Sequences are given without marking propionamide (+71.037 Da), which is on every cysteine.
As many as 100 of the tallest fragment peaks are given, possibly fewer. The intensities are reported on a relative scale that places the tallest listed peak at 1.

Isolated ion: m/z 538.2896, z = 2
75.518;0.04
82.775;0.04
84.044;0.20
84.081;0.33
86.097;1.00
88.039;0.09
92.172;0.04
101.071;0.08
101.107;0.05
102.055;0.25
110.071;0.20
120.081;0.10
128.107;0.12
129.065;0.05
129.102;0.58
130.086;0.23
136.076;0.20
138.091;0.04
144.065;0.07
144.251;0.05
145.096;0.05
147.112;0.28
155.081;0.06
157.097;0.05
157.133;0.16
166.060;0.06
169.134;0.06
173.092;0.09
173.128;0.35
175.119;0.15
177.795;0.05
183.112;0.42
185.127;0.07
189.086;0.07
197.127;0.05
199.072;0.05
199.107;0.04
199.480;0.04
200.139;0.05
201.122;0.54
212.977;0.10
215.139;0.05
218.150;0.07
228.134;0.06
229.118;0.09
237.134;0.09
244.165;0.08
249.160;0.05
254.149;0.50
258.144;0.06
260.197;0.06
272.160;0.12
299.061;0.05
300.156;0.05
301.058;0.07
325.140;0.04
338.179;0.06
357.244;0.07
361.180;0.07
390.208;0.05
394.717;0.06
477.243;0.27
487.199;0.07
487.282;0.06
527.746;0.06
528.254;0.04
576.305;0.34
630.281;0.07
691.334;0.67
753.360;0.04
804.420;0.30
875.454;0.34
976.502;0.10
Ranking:
#1 VTAIDVSTNR	99%
Formula: C44H78N14O17 | Calculated monoisotopic mass: 1074.5669 Da | Precursor error: -2.1 ppm | Backbone bonds with an ion: 8 of 9 | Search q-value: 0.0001 | Order not shown by the fragments: T8-N9
Peak annotations: {"86.097": "imm(L/I)", "691.334": "y6", "201.122": "b2", "254.149": "b3-18", "183.112": "b2-18", "173.128": "a2", "875.454": "y8", "576.305": "y5", "804.420": "y7", "477.243": "y4", "157.133": "internal AI-28", "175.119": "y1", "272.160": "b3", "976.502": "y9", "229.118": "internal ID", "88.039": "imm(D)", "173.092": "internal TA", "244.165": "a3", "189.086": "internal ST", "185.127": "internal AI", "155.081": "internal TA-18", "390.208": "y3", "145.096": "internal TA-28", "300.156": "internal AID"}

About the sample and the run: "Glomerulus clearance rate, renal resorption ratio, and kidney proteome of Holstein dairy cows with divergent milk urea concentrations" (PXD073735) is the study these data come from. The sample derives from Bos taurus. The sample: strain: German Holstein; material: kidney cortex and medulla; medium: total mixed ration, 15% crude protein. Proteolytic enzyme: trypsin. Spectrometer: Q Exactive HF.